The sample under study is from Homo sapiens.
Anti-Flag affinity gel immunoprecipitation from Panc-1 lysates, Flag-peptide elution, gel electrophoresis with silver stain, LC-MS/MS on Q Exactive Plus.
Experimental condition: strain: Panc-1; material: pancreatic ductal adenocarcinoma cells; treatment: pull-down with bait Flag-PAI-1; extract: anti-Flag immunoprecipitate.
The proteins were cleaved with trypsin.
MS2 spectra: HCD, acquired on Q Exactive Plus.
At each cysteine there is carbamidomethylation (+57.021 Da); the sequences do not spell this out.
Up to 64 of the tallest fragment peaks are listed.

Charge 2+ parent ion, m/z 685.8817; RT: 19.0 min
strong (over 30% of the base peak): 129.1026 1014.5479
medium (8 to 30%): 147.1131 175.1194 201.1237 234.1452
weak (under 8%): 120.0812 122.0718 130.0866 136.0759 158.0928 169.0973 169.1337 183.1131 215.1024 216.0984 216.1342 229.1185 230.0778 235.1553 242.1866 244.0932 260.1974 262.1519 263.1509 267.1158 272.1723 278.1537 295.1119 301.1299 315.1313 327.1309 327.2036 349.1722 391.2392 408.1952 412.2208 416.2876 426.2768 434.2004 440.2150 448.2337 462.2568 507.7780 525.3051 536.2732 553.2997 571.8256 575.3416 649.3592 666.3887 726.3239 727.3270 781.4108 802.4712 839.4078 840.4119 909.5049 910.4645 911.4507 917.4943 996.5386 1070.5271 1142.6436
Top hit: DIKPDNLLLDSK [99%]
Modifications: none; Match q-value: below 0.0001; Protein: Serine/threonine-protein kinase 38 (STK38, Q15208); Order not shown by the fragments: D1-I2, N6-L7
Matched peaks: y1-H2O at 129.1026, y1-NH3 at 130.0866, y1 at 147.1131, a2 at 201.1237, y2-H2O at 216.1342, b2 at 229.1185, y2 at 234.1452, internal-PDN at 327.1309, y3 at 349.1722, internal-PDNL at 440.2150, y4 at 462.2568, y9 2+ at 507.7780, internal-PDNLL at 553.2997, y10 2+ at 571.8256, y5 at 575.3416, y7 at 802.4712, b8 at 909.5049, y8 at 917.4943, y9-H2O at 996.5386, y9 at 1014.5479, y10 at 1142.6436